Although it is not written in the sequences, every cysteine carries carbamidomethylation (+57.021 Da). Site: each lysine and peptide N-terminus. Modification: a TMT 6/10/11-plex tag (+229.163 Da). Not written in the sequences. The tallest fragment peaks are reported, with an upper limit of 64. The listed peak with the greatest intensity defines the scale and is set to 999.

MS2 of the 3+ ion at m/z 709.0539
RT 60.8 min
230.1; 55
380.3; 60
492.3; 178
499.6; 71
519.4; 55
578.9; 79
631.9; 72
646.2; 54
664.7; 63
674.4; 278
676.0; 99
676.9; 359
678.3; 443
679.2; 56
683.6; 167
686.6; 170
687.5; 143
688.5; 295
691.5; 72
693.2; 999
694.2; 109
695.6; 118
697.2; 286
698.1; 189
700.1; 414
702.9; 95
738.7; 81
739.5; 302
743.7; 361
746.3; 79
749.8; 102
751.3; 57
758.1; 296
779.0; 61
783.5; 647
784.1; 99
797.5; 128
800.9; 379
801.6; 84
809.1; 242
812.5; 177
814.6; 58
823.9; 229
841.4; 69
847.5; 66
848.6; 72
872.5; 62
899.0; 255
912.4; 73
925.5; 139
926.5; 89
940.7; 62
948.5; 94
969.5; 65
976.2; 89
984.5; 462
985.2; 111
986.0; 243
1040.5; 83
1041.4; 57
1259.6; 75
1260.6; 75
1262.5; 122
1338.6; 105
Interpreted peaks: y8 = 969.5, y9 +A = 1040.5, y12 +PNS = 1338.6, y13(2+) +K = 848.6, y14(2+) +T = 899.0, b7(2+) = 578.9, b9(2+) +LE = 700.1, b10(2+) +S = 743.7, b11(2+) +C = 823.9, b13(2+) +SF = 940.7, b14(2+) +A = 976.2, b11-18(2+) = 814.6, y9+i = 1041.4
Shortlist:
1) VTKPNSALESCSFAR (good)
Mods: only the fixed ones | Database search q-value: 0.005 | Taxon: Homo sapiens | Precursor neutral mass: 2124.140 Da | Cleavage: one end was not made by the enzyme | Order not shown by the fragments: P4-S6, L8-E9, S12-F13

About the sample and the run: Sample source (organism): Homo sapiens. Experimental condition: fraction: 17. Digested with trypsin. Spectra from Orbitrap Fusion Lumos, fragmentation method CID. Expect fragment mass errors of up to 0.5 m/z.